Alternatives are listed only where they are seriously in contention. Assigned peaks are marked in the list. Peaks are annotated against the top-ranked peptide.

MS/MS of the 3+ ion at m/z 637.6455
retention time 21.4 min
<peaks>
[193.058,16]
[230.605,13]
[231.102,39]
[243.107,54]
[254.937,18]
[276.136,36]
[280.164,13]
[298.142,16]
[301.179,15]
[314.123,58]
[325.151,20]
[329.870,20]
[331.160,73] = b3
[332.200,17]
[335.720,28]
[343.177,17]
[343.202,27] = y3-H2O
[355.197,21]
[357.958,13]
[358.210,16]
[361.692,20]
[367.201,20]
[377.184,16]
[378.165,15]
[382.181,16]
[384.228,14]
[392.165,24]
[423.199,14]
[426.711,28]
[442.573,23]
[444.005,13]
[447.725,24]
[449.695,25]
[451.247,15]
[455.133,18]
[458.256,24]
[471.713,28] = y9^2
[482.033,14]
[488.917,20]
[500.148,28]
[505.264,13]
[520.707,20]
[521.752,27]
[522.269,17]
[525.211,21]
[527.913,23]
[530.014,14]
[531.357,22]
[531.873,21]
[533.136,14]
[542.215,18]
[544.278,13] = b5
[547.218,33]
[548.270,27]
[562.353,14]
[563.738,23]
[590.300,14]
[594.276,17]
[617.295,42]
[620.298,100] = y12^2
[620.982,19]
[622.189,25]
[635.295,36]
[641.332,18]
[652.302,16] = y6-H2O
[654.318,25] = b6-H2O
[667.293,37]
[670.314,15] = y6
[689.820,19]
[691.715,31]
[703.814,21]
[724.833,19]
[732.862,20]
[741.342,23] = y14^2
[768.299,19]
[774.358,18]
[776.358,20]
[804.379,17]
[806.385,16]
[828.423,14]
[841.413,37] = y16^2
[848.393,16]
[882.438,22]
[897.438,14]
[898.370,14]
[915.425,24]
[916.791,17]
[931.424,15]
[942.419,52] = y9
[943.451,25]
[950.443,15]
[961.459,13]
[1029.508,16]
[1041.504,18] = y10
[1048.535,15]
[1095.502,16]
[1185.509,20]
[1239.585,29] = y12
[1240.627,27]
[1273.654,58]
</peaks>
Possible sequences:
  TQTVNQPTVGSQHDGVDK - fairly high
Modifications: none; Formula: C78H127N25O31; Mass error: +0.9 ppm; Share of listed intensity explained: 20%; Bond coverage: 8 of 17; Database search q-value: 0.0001; Order not shown by the fragments: T1-Q2, P7-T8, G10-Q12, H13-K18

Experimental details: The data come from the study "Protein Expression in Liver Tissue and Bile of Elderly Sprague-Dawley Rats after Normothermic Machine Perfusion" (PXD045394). Organism of origin: Rattus norvegicus. The sample: strain: Sprague-Dawley; material: liver tissue. For digestion, trypsin was used. The measurements were made on impact II.